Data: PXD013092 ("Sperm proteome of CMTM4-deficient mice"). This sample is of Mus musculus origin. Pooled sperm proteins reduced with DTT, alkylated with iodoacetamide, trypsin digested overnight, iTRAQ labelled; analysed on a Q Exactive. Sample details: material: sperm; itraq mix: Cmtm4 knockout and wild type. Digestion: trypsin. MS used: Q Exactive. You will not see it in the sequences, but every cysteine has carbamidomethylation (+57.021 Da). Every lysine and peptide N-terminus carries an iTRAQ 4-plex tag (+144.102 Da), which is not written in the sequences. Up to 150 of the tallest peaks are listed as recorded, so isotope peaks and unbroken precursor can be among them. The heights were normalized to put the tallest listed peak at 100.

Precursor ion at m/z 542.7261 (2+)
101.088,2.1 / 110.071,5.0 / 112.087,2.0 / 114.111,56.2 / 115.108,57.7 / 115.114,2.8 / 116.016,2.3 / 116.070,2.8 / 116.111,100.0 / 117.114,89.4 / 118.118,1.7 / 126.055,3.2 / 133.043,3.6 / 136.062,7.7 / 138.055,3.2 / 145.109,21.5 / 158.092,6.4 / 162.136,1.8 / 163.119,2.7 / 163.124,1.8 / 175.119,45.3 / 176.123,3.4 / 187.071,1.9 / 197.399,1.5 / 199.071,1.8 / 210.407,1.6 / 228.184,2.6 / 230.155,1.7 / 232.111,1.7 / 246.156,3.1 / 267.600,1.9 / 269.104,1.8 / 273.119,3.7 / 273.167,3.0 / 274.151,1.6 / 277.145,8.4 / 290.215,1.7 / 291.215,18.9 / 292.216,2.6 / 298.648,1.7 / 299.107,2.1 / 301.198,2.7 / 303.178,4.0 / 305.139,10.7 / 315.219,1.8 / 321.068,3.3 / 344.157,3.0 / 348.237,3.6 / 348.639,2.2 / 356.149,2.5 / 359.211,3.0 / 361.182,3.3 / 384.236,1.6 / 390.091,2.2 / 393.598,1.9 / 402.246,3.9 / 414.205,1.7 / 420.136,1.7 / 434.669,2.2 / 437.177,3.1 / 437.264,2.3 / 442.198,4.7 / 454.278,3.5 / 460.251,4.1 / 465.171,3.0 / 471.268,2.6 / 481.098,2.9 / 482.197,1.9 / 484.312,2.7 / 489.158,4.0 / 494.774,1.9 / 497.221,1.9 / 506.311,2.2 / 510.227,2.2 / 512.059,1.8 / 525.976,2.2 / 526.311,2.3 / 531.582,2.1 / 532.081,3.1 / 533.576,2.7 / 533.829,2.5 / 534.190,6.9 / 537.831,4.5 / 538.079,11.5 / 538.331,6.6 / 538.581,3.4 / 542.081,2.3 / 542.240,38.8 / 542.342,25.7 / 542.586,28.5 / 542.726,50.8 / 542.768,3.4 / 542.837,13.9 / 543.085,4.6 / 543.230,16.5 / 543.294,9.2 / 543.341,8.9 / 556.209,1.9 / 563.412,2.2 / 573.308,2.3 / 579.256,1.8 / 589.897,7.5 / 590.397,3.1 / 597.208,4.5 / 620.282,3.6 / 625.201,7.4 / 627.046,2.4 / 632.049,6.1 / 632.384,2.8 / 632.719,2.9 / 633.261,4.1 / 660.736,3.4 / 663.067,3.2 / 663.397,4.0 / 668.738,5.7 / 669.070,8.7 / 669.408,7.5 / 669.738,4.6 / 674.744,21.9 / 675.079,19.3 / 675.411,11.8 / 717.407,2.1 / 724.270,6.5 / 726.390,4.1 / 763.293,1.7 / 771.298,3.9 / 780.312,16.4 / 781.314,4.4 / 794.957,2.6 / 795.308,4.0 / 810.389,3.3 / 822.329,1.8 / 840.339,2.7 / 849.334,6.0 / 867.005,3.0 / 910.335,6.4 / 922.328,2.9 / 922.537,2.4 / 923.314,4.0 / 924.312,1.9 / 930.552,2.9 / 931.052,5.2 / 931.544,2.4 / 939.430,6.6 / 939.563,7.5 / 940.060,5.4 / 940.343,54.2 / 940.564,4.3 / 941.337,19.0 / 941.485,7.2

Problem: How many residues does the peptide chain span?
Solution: Residue count: 7.

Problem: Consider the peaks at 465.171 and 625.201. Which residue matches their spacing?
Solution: Gap of 160.030 observed, consistent with residue mass 160.031 for cysteine (C) with carbamidomethylation.

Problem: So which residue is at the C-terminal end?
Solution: Arginine (R)

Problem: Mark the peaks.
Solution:
116.11 tag reporter
117.11 tag reporter
115.11 tag reporter
114.11 tag reporter
542.73 p^2
175.12 y1
145.11 whole tag
780.31 y6
305.14 b1
277.15 a1
625.20 b3
724.27 b4
158.09 y1-NH3
910.34 b6
597.21 a3
781.31 y6 iso1
460.25 y4
795.31 b5
273.12 y2-NH3
620.28 y5
133.04 imm C(cam)
176.12 y1 iso1
361.18 y3
437.18 a2
465.17 b2
344.16 y3-NH3
115.11 tag reporter
112.09 imm R-NH3
420.14 int(CCV)
118.12 tag reporter iso1
763.29 y6-NH3

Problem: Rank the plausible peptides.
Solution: {"CCCVADR": "high, 99%"}

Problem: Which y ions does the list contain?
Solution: y1, y3, y4, y5 and y6.